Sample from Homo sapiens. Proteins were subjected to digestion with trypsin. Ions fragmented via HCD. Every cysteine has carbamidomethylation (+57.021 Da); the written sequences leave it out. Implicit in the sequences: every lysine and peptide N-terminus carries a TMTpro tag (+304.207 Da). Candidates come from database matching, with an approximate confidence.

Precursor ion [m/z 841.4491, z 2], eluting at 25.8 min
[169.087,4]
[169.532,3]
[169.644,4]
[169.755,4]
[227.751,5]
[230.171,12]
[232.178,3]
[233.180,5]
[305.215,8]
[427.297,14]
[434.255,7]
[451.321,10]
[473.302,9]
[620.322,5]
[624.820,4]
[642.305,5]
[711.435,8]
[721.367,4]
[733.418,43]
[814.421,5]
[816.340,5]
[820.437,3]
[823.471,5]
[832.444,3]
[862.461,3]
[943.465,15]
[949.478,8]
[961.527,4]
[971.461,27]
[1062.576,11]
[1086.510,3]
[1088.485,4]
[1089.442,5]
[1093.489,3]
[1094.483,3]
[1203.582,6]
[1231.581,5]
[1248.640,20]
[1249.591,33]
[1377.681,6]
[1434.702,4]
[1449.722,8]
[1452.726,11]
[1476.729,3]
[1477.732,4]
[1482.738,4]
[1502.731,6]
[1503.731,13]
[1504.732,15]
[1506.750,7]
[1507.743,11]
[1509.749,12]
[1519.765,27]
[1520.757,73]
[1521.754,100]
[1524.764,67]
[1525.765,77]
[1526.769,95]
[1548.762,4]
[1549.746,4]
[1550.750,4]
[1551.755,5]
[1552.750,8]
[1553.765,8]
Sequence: EGETVEPYK and a sodium ion in place of a proton (+21.982 Da), position not fixed by the fragments
Conf.: low
Also possible: none close
Peaks accounted for:
971.461: b6
1248.640: y8
943.465: a6
1062.576: y6
451.321: y1
711.435: y3
305.215: whole tag
434.255: b1
1203.582: a8
1231.581: b8
620.322: b3
721.367: b4
624.820: y8²⁺
961.527: y5
820.437: b5
862.461: y4
832.444: p-H2O²⁺